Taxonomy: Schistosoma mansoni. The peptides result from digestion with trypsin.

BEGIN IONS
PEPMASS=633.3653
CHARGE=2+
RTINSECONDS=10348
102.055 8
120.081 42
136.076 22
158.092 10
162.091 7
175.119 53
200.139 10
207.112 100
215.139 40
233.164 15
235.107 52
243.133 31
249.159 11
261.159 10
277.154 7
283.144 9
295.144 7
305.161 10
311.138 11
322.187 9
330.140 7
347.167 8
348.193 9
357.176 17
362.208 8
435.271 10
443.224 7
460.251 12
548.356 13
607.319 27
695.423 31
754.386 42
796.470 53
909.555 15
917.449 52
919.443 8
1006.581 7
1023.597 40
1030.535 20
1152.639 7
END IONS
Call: LENLTFLLFR
Confidence: 99%
PTMs: none
Elemental formula: C61H96N14O15
Taxon: Schistosoma mansoni
Observed mass: 1264.716 Da
Residues whose order the peaks leave open: none
Identified fragments: 102.055 immonium E; 120.081 immonium F; 158.092 y1-NH3; 175.119 y1; 215.139 a2; 233.164 FL-CO internal; 243.133 b2; 261.159 FL internal; 305.161 y2-NH3; 322.187 y2; 357.176 b3; 362.208 LTF internal; 435.271 y3; 548.356 y4; 695.423 y5; 796.470 y6; 909.555 y7; 1023.597 y8; 1152.639 y9
Further peaks fit a co-eluting peptide: SFIYFFLGDR [z=2] - 235.107 b2; 347.167 y3; 348.193 b3; 460.251 y4; 607.319 y5; 754.386 y6; 917.449 y7; 1030.535 y8